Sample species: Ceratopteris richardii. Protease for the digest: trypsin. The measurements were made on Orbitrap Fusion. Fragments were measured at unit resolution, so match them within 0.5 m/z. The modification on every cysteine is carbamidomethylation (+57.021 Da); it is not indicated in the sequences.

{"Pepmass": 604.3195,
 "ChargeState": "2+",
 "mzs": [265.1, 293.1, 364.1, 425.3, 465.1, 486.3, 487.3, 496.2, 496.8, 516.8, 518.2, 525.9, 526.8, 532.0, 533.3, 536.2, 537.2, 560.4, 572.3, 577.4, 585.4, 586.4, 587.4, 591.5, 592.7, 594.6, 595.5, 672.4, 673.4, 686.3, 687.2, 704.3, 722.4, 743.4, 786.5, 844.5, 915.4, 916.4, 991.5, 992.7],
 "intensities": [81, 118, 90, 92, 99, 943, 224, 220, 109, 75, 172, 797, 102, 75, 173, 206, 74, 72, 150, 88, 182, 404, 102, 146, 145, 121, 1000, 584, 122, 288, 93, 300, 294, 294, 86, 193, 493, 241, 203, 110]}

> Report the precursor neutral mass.
Subtract 1.00728 from the m/z and multiply the result by 2: 1206.624 Da.

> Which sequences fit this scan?
  SEFTASVPLTR (0.99)

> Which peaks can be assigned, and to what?
ion	m/z
y(4)	486.3
y(5)	585.4
y(5)^2	293.1
y(6)	672.4
y(7)	743.4
y(8)	844.5
y(9)	991.5
y(9)^2	496.2
b(3)	364.1
b(4)	465.1
b(5)	536.2
b(7)	722.4
b(5)-H2O	518.2
b(7)-H2O	704.3
prec-H2O^2	595.5
y(4) isotope	487.3
b(5) isotope	537.2
y(6) isotope	673.4
y(9) isotope	992.7

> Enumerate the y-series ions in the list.
y4, y5, y6, y7, y8 and y9.